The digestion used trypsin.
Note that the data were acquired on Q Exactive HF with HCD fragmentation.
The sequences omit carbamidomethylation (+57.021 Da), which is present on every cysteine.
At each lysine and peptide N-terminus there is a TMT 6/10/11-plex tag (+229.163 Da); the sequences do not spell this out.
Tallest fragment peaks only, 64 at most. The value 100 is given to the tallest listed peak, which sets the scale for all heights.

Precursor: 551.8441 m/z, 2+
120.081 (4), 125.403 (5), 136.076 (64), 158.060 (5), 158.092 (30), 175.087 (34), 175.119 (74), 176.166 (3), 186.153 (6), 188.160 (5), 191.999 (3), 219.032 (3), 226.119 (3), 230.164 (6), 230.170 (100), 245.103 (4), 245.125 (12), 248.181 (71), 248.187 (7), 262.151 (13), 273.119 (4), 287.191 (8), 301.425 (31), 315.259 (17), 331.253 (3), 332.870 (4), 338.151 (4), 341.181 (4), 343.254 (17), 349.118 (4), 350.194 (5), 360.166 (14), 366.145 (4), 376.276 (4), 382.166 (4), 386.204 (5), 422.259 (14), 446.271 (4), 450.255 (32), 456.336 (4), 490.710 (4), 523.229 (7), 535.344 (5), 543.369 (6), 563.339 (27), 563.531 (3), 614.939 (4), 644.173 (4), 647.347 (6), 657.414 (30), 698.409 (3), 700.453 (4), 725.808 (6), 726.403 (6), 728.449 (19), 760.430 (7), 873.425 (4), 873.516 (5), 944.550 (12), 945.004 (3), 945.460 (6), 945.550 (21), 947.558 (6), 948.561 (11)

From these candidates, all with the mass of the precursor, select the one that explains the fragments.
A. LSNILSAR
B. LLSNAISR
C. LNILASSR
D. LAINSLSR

B, peptide LLSNAISR.

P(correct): 0.99
Annotation: y(1)-NH3 at 158.092; y(1) at 175.119; cleaved tag at 230.170; y(2)-NH3 at 245.125; y(2) at 262.151; SNA internal at 273.119; a(1) at 315.259; b(1) at 343.254; LSNA internal at 386.204; y(4) at 446.271; b(2) at 456.336; b(3) at 543.369; y(6) at 647.347; b(4) at 657.414; a(5) at 700.453; b(5) at 728.449; y(7) at 760.430